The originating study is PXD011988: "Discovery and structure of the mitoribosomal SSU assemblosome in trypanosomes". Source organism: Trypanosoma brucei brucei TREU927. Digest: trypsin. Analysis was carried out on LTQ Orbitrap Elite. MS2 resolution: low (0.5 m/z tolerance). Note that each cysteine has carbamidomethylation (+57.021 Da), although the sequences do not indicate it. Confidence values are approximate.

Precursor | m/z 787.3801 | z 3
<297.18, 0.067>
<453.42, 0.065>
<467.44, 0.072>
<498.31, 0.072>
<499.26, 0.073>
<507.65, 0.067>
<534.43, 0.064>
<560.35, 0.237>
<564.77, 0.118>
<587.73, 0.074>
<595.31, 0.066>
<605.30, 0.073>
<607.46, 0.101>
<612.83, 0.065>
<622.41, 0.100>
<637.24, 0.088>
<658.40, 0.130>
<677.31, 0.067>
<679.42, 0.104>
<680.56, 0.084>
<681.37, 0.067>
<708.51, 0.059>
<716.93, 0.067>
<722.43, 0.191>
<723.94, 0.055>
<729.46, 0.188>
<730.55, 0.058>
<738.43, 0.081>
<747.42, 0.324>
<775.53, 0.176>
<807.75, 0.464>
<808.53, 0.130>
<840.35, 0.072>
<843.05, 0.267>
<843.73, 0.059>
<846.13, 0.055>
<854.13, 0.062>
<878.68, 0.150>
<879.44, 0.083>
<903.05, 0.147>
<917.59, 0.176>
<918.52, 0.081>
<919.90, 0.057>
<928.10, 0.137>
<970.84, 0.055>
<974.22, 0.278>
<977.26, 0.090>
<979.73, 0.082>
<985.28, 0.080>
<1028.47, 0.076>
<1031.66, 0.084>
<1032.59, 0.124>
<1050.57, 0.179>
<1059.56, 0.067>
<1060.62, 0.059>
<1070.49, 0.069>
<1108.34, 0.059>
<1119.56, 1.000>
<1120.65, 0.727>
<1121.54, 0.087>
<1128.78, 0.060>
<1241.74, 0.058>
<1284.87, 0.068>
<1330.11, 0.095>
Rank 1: SMDSIAAAGLNPIPVQWSEMDK [probable, 90%]
Formula: C102H162N26O34S2; Calculated monoisotopic mass: 2359.1188 Da; Precursor error: -0.1 ppm; Intensity explained: 53%; Cleavages seen: 9 of 21; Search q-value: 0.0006; Source protein: RNA-editing substrate-binding complex 5 protein domain-containing protein (Tb10.389.1910, Q389F5); Residues: 249-270; Species: Trypanosoma brucei; Observed mass: 2359.118 Da; Stretches of unproven order: S1-S4, G9-L10, P14-K22
Fragment matches: 534.43 (b5) | 560.35 (y9^2) | 564.77 (b12^2) | 605.30 (b6) | 658.40 (b7-H2O) | 722.43 (y12^2) | 729.46 (b8-H2O) | 730.55 (b8-H2O 13C) | 747.42 (b8) | 807.75 (y14^2) | 843.05 (y15^2) | 878.68 (y16^2) | 917.59 (b10) | 918.52 (b10 13C) | 970.84 (y18^2) | 1031.66 (b11) | 1119.56 (y9) | 1120.65 (y9 13C) | 1241.74 (b13)